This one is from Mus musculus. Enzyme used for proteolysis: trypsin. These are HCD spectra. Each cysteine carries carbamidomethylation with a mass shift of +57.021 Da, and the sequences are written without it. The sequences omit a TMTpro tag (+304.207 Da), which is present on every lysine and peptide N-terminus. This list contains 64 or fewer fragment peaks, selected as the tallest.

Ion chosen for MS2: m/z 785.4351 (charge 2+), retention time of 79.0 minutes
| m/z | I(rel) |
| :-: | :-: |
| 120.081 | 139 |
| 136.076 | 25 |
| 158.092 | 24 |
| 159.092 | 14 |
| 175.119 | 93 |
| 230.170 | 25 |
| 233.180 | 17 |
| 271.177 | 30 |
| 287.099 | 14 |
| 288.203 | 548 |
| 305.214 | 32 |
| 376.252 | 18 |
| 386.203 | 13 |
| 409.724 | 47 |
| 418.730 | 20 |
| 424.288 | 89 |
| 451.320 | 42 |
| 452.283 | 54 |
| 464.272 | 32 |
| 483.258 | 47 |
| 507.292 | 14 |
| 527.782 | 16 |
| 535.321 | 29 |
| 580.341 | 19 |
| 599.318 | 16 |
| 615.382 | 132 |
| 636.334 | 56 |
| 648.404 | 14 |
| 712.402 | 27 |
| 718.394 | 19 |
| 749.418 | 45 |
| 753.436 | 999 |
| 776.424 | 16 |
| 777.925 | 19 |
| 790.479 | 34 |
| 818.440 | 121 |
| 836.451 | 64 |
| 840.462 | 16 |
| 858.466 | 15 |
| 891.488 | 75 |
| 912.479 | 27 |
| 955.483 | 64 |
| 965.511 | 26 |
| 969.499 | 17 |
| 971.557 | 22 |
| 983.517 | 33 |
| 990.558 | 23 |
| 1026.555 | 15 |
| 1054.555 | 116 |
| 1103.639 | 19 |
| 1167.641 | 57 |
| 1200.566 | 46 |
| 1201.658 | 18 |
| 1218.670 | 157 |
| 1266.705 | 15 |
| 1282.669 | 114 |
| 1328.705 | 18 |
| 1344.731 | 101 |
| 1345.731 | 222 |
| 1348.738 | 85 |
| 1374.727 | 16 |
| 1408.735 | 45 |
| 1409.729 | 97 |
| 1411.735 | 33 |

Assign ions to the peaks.
175.12 (y1 +R), 288.20 (y2 +L), 615.38 (y5 +VLD), 858.47 (y7 +QD), 971.56 (y8 +L), 452.28 (b1 +F), 599.32 (b2 +M[+15.9949]), 712.40 (b3 +L), 840.46 (b4 +Q), 955.48 (b5 +D), 1054.56 (b6 +V), 1167.64 (b7 +L), 1282.67 (b8 +D), 158.09 (y1-NH3), 271.18 (y2-NH3), 386.20 (y3-NH3), 535.32 (b2-CH4SO), 648.40 (b3-CH4SO), 891.49 (b5-CH4SO), 990.56 (b6-CH4SO), 1103.64 (b7-CH4SO), 1218.67 (b8-CH4SO), 424.29 (a1), 1026.56 (a6), 753.44 (precursor-CH4SO++), 776.42 (precursor-H2O++), 120.08 (imm F), 305.21 (intact tag)

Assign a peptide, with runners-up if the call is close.
FM[+15.9949]LQDVLDLR
Match probability: 0.95

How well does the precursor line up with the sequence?
0.0 ppm, based on a calculated m/z of 785.4351.

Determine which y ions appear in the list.
y1, y2, y5, y7 and y8.

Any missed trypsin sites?
No site was missed.